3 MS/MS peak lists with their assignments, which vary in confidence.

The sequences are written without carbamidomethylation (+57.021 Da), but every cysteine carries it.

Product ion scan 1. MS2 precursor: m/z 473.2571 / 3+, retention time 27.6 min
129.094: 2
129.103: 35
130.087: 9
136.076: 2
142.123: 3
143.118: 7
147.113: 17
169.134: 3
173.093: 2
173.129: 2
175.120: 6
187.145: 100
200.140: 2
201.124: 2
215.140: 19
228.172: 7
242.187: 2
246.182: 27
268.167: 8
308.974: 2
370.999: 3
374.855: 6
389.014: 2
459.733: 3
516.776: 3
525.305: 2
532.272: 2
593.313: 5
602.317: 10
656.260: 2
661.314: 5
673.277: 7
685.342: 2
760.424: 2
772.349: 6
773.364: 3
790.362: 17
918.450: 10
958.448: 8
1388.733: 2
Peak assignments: y(1) at 147.113, y(2) at 246.182, y(5) at 532.272, y(6) at 661.314, y(7) at 790.362, y(8) at 918.450, y(8)++ at 459.733, y(11)++ at 602.317, b(2) at 215.140, y(1)-H2O at 129.103, y(1)-NH3 at 130.087, y(2)-H2O at 228.172, y(7)-H2O at 772.349, y(11)-H2O++ at 593.313, b(3)-H2O at 268.167, a(2) at 187.145, int AT at 173.093, int IK at 242.187
Best candidate: TLATIKEQ[+0.9840]NGDVK
Chance of being right: 80%
Runners-up: TLATIKEQN[+0.9840]GDVK [15%]
Too few site-determining ions to place the modification firmly.
Organism: Homo sapiens
Observed mass: 1416.749 Da

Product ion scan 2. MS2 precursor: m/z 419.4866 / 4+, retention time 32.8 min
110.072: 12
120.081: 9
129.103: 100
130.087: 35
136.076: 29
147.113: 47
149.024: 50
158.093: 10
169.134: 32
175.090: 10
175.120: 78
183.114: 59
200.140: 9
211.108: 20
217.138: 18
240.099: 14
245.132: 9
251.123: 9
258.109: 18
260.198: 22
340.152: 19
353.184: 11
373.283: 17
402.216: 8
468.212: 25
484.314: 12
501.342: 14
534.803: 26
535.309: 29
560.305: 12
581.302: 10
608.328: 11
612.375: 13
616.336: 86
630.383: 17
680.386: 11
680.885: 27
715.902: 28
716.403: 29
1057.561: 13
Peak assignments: y(1) at 175.120, y(4) at 535.309, y(8)++ at 534.803, y(9)++ at 616.336, y(10)++ at 680.386, y(11)++ at 715.902, b(2) at 245.132, y(1)-NH3 at 158.093, y(5)-H2O at 630.383, a(2) at 217.138, Y immonium at 136.076, y(11)++ 13C at 716.403
Best candidate: IMAKYYTRITMKR
Chance of being right: 99%
Bond coverage: 6 of 12
Organism: Homo sapiens
Observed mass: 1673.917 Da

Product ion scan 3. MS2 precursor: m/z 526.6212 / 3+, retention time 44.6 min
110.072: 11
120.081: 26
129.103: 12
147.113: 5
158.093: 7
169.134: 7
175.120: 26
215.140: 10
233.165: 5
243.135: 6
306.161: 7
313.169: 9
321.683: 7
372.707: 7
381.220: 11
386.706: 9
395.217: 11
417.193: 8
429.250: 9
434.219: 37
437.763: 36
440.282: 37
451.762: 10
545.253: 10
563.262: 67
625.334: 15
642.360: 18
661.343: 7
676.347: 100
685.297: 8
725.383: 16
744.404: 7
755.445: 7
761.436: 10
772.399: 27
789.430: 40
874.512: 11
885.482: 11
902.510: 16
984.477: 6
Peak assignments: y(1) at 175.120, y(2) at 306.161, y(3) at 434.219, y(4) at 563.262, y(5) at 676.347, y(11)++ at 725.383, b(5) at 642.360, b(5)++ at 321.683, b(6) at 789.430, b(6)++ at 395.217, b(7) at 902.510, b(7)++ at 451.762, y(1)-NH3 at 158.093, y(3)-NH3 at 417.193, y(4)-H2O at 545.253, b(5)-NH3 at 625.334, b(5)-NH3++ at 313.169, b(6)-NH3 at 772.399, b(6)-NH3++ at 386.706, b(7)-NH3 at 885.482, a(6) at 761.436, a(7) at 874.512, int LE-CO at 215.140, int LE at 243.135, F immonium at 120.081
Best candidate: KERVEFILEQMR
Chance of being right: 99%
Bond coverage: 8 of 11
Organism: Homo sapiens
Observed mass: 1576.842 Da

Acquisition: This sample is of Homo sapiens origin. Digest: trypsin. Ions fragmented via HCD.